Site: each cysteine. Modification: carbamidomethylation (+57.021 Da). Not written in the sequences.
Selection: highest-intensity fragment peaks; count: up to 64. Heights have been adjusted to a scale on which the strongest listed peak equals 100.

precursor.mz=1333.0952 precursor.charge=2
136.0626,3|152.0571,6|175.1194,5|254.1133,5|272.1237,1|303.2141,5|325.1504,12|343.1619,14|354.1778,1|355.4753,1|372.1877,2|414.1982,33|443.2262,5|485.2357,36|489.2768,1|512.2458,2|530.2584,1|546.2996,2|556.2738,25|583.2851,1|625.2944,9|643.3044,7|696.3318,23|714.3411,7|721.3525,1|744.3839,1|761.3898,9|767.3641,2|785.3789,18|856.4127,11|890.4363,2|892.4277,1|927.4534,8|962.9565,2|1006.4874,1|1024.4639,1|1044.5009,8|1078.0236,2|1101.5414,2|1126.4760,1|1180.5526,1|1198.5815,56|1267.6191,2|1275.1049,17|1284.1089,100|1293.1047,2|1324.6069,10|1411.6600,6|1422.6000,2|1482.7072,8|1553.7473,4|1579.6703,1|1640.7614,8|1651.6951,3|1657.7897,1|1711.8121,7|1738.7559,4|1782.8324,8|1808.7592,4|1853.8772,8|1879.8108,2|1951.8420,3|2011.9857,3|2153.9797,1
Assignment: (ac)-AASAAAASAAAASAASGS(ph)PGPGEGSAGGEKR - 99%
Chemical formula: C103H170N35O46P
Theoretical neutral mass: 2664.1777 Da
Precursor error: -0.7 ppm
Cleavages seen: 20 of 30
Organism: Homo sapiens
Measured neutral mass: 2664.176 Da
Matched peaks: 175.1194 y1, 254.1133 b3-H2O, 272.1237 b3, 303.2141 y2, 325.1504 b4-H2O, 343.1619 b4, 372.1877 int GGEK, 414.1982 b5, 485.2357 b6, 489.2768 y4, 546.2996 y5, 556.2738 b7, 625.2944 b8-H2O, 643.3044 b8, 696.3318 b9-H2O, 714.3411 b9, 761.3898 y8, 767.3641 b10-H2O, 785.3789 b10, 856.4127 b11, 890.4363 y9, 927.4534 b12, 962.9565 y23-H3PO4²⁺, 1044.5009 y11, 1198.5815 y13, 1284.1089 parent-H3PO4²⁺, 1411.6600 y16-H3PO4, 1422.6000 y15, 1482.7072 y17-H3PO4, 1640.7614 y19-H3PO4, 1651.6951 y18, 1711.8121 y20-H3PO4, 1738.7559 y19, 1782.8324 y21-H3PO4, 1853.8772 y22-H3PO4, 1951.8420 y22

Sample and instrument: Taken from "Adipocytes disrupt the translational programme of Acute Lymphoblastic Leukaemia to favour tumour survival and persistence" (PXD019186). The sample is from Homo sapiens. The proteins were cleaved with trypsin. Source instrument: Q Exactive.